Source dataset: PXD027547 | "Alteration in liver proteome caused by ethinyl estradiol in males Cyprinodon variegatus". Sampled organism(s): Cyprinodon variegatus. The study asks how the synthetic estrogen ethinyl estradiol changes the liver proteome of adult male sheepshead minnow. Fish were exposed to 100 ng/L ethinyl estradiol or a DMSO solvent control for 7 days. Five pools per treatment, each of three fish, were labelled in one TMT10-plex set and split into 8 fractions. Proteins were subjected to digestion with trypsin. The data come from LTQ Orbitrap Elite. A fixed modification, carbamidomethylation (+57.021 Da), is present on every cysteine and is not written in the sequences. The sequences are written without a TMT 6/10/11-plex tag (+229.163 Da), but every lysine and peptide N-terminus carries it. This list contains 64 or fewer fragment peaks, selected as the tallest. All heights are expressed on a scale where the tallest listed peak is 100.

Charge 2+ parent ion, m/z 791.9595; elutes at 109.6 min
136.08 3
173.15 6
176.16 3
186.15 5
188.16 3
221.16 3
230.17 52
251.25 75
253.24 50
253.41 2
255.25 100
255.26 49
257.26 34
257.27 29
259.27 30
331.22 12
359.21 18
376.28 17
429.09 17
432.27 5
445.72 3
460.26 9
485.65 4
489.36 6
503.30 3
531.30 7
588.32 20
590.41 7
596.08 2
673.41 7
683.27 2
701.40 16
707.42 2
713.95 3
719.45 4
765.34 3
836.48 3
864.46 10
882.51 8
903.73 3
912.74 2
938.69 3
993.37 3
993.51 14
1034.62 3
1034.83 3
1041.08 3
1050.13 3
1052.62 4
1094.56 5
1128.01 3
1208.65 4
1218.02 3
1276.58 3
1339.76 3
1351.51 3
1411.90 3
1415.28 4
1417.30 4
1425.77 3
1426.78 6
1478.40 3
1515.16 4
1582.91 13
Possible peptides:
  ETAGLYETLK 99%
Modified residues: only the fixed ones
Calculated mass: 1581.9020 Da
Explained intensity: 33%
Bond coverage: 9 of 9
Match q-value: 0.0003
From protein: 26S proteasome non-ATPase regulatory subunit 8 (A0A3Q2C9F3)
Position in protein: 5-14
Species: Cyprinodon variegatus
Precursor neutral mass: 1581.904 Da
Fragment ions:
| m/z | ion |
|---|---|
| 136.08 | Imm-Y |
| 230.17 | tag ion |
| 331.22 | a(1) |
| 359.21 | b(1) |
| 376.28 | y(1) |
| 432.27 | a(2) |
| 460.26 | b(2) |
| 489.36 | y(2) |
| 503.30 | a(3) |
| 531.30 | b(3) |
| 588.32 | b(4) |
| 590.41 | y(3) |
| 673.41 | a(5) |
| 701.40 | b(5) |
| 719.45 | y(4) |
| 836.48 | a(6) |
| 864.46 | b(6) |
| 882.51 | y(5) |
| 993.51 | b(7) |
| 1034.62 | y(7)-H2O |
| 1052.62 | y(7) |
| 1094.56 | b(8) |
| 1582.91 | precursor |